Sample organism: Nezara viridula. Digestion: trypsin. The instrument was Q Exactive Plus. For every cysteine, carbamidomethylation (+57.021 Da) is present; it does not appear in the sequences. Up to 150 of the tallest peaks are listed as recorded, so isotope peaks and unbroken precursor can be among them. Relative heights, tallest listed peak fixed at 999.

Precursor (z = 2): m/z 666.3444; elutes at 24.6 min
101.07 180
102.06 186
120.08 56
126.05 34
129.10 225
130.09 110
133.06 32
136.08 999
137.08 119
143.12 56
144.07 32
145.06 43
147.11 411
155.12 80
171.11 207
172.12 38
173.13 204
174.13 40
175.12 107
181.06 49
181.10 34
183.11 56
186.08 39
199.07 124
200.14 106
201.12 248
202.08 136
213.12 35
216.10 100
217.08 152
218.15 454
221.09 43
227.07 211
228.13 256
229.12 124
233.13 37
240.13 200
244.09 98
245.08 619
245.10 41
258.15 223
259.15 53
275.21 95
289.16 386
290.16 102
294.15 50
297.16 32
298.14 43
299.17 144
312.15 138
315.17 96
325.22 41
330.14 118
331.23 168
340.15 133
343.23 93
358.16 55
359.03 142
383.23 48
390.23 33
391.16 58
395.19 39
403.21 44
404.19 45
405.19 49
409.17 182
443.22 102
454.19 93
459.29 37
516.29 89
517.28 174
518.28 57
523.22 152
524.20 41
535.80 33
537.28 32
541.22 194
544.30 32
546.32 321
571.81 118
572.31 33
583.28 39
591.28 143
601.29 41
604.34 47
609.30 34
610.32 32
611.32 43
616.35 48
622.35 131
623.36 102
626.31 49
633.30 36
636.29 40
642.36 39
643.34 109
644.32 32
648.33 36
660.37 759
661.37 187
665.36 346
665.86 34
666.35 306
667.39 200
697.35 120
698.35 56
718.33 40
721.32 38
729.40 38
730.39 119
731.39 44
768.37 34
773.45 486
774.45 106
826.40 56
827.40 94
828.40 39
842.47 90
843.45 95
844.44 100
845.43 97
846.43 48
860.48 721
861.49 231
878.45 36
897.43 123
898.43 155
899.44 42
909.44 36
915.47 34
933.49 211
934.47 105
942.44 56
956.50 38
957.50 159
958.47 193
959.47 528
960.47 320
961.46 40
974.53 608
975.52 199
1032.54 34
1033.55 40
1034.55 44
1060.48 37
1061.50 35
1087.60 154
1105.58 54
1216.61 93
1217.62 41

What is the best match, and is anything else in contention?
EDLNSLNSQIAK (very high, 99%)

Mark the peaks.
660.37 → y6
860.48 → y8
245.08 → b2
974.53 → y9
773.45 → y7
218.15 → y2
147.11 → y1
546.32 → y5
228.13 → internal-LN
201.12 → y2-NH3
861.49 → y8 M+1
129.10 → y1-H2O
227.07 → b2-H2O
975.52 → y9 M+1
541.22 → b5-H2O
661.37 → y6 M+1
102.06 → a1
101.07 → imm Q
331.23 → y3
957.50 → y9-NH3
217.08 → a2
202.08 → internal-NS
340.15 → b3-H2O
229.12 → internal-DL
330.14 → internal-NSQ
130.09 → y1-NH3
643.34 → y6-NH3
774.45 → y7 M+1
200.14 → y2-H2O
443.22 → internal-LNSQ
216.10 → internal-SQ
315.17 → internal-LNS
843.45 → y8-NH3
454.19 → b4-H2O
842.47 → y8-H2O
358.16 → b3
642.36 → y6-H2O
459.29 → y4
297.16 → internal-LNS-H2O
544.30 → y10^2

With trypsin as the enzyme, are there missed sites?
None.

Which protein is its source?
t-SNARE coiled-coil homology domain-containing protein (NEZAVI_LOCUS15313, A0A9P0MWI8), residues 138 to 149.

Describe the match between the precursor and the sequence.
The calculated value is m/z 666.3437, and the resulting error is +1.0 ppm.